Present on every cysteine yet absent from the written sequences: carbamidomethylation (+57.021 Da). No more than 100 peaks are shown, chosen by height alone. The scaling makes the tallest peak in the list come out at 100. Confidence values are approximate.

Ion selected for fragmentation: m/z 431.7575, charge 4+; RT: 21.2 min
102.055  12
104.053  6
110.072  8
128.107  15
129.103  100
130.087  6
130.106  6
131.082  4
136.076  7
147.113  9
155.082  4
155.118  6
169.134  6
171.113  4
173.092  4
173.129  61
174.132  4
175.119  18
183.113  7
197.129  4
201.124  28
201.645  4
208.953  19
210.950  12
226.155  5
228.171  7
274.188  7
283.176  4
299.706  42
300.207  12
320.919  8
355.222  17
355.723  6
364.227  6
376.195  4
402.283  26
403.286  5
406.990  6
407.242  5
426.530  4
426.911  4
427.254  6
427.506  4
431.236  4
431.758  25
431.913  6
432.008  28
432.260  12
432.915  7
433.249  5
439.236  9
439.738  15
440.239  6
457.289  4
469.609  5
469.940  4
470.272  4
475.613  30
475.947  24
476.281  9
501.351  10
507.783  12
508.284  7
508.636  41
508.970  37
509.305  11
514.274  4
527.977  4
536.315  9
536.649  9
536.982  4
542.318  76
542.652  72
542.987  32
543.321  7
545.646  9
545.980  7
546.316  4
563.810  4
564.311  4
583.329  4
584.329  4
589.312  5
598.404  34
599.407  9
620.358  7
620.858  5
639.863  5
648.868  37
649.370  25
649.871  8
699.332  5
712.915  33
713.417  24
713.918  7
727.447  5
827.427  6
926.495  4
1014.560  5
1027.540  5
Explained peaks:
- y1, 175.119
- y2, 274.188
- y3, 402.283
- y3 2+, 201.645
- y4, 501.351
- y5, 598.404
- y5 2+, 299.706
- y6, 727.447
- y6 2+, 364.227
- y9, 1014.560
- y9 2+, 507.783
- y11 2+, 620.358
- y12 2+, 648.868
- y13 2+, 712.915
- y13 3+, 475.613
- y14 3+, 508.636
- y15 3+, 542.318
- y15 4+, 406.990
- b2, 201.124
- b11 2+, 563.810
- y6-H2O 2+, 355.222
- y12-H2O 2+, 639.863
- b2-H2O, 183.113
- a2, 173.129
- prec-H2O 4+, 427.254
- prec 4+, 431.758
- int(GP), 155.082
- int(PV-CO), 169.134
- int(PV), 197.129
- int(PK), 226.155
- int(VK), 228.171
- int(KGP), 283.176
- E immonium, 102.055
- a2 isotope, 174.132
- y5 2+ isotope, 300.207
- y6-H2O 2+ isotope, 355.723
- y3 isotope, 403.286
- y15 4+ isotope, 407.242
- prec-H2O 4+ isotope, 427.506
- prec 4+ isotope, 432.008
- prec 4+ 2nd isotope, 432.260
- y13 3+ isotope, 475.947
- y13 3+ 2nd isotope, 476.281
- y9 2+ isotope, 508.284
- y14 3+ isotope, 508.970
- y14 3+ 2nd isotope, 509.305
- y15 3+ isotope, 542.652
- y15 3+ 2nd isotope, 542.987
- y15 3+ 3rd isotope, 543.321
- b11 2+ isotope, 564.311
- y5 isotope, 599.407
- y11 2+ isotope, 620.858
- y12 2+ isotope, 649.370
- y12 2+ 2nd isotope, 649.871
- y13 2+ isotope, 713.417
- y13 2+ 2nd isotope, 713.918
Assignment: VTVKGPKGTEEPVKVR
How sure: secure
Modified residues: none | Molecular formula: C76H134N22O23 | Mass error: +1.0 ppm | Share of listed intensity explained: 72% | Bonds covered: 12 of 15 | Organism: Homo sapiens | Measured neutral mass: 1723.001 Da

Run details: In terms of species, the sample is from Homo sapiens. Recorded for this sample: strain: K562; material: cytoplasmic fraction; extract: total protein; method: nanoLC-MS/MS Q Exactive Plus, data-dependent. Proteins were subjected to digestion with trypsin. The technique used to fragment the peptides was HCD.